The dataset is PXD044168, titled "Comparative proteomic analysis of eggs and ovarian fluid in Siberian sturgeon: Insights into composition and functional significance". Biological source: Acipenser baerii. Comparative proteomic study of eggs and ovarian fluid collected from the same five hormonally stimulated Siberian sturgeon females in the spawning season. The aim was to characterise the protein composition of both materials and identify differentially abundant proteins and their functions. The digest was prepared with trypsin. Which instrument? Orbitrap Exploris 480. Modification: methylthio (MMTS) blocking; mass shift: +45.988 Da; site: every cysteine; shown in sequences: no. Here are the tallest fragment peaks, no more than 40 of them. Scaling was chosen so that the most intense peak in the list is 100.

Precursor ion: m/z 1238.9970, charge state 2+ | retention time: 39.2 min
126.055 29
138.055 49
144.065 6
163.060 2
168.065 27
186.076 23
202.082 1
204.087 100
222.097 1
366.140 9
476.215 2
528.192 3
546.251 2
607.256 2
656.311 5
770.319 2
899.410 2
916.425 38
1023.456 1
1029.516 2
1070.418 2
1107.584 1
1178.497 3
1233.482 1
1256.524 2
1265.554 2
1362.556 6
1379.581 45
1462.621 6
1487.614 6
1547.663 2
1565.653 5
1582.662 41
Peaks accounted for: 656.311 (y_5), 916.425 (y_7 +PY), 1029.516 (y_8 +I), 1178.497 (y_9 +C), 1265.554 (y_10 +S), 202.082 (b_2 +NS), 1070.418 (b_9), 1233.482 (b_10 +Y), 899.410 (y_7-NH3), 138.055 (oxonium HexNAc fragment), 144.065 (oxonium HexNAc fragment), 168.065 (oxonium HexNAc-2H2O), 186.076 (oxonium HexNAc-H2O), 204.087 (oxonium HexNAc), 366.140 (oxonium HexHexNAc), 528.192 (oxonium Hex2HexNAc), 1379.581 (Y0), 1582.662 (Y1), 476.215 (PYSQ internal), 607.256 (PYSQM internal), 770.319 (PYSQMY internal)
Candidate: N(HexNAc3Hex3)SCIPYSQMYK picked at isotope +2, strong
Mods: an N-glycan of composition HexNAc3Hex3 on N1; Chemical formula: C101H159N17O48S3; Calculated monoisotopic mass: 2473.9686 Da; Share of listed intensity explained: 85%; Source protein: Riboflavin-binding protein (EOD39_6536, A0A444U9V3); Precursor neutral mass: 2475.979 Da (M+2 peak)